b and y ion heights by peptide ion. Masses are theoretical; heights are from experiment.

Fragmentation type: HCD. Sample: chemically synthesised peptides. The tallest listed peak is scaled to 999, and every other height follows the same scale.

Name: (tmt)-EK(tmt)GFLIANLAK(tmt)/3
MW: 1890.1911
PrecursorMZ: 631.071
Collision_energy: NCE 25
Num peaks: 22
358.739 30 b2^2
359.213 40 b1
373.242 40 y5^2
376.276 250 y1
447.313 729 y2
460.784 150 b4^2
517.326 490 b5^2
559.860 60 y8^2
560.397 240 y3
573.868 959 b6^2
609.387 789 b7^2
666.408 569 b8^2
674.440 490 y4
722.950 999 b9^2
745.477 559 y5
758.469 310 b10^2
767.000 70 y10^2
858.561 230 y6
920.561 40 b4
971.645 50 y7
1033.645 30 b5
1217.766 40 b7

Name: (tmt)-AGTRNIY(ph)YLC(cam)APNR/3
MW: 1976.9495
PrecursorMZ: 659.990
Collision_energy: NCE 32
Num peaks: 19
175.119 999 y1
301.207 160 b1
308.192 689 b4^2
365.214 709 b5^2
386.215 769 y3
421.756 240 b6^2
457.252 549 y4
543.271 500 b7^2
617.282 739 y5
624.802 699 b8^2
681.344 529 b9^2
730.366 390 y6
761.360 819 b10^2
796.878 659 b11^2
893.430 490 y7
902.426 350 b13^2
1136.459 360 y8
1249.544 210 y9
1363.586 190 y10

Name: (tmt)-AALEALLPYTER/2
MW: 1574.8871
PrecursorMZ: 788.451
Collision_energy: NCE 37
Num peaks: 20
175.119 549 y1
301.207 509 b1
304.162 50 y2
372.244 519 b2
405.209 60 y3
485.328 330 b3
568.273 40 y4
614.371 529 b4
665.325 460 y5
685.408 819 b5
778.409 180 y6
798.492 999 b6
891.493 170 y7
911.576 599 b7
962.531 440 y8
1091.573 330 y9
1171.692 20 b9
1204.657 280 y10
1275.694 390 y11
1401.783 100 b11

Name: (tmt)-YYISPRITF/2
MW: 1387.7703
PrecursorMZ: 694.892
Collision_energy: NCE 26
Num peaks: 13
166.086 100 y1
267.134 280 y2
393.234 629 b1
505.287 789 b6^2
556.297 380 b2
561.829 190 b7^2
612.353 929 b8^2
633.372 290 y5
669.381 559 b3
720.404 490 y6
756.413 819 b4
833.488 450 y7
996.551 999 y8

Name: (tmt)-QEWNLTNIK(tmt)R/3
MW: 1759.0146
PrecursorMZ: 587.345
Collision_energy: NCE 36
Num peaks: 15
175.119 470 y1
358.229 370 b1
487.271 729 b2
637.383 490 y8^2
673.351 270 b3
701.904 470 y9^2
787.394 999 b4
793.459 769 b9^2
860.552 200 y5
900.478 230 b5
1001.525 150 b6
1087.678 160 y7
1115.568 110 b7
1228.652 110 b8
1402.800 100 y9

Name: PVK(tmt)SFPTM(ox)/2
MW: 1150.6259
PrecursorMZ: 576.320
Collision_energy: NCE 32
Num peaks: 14
166.053 300 y1
267.101 220 y2
321.213 100 b4^2
364.154 729 y3
394.747 70 b5^2
443.273 80 b6^2
493.797 60 b7^2
511.222 60 y4
554.386 240 b3
641.418 310 b4
788.487 999 b5
955.512 80 y6
986.587 60 b7
1054.580 20 y7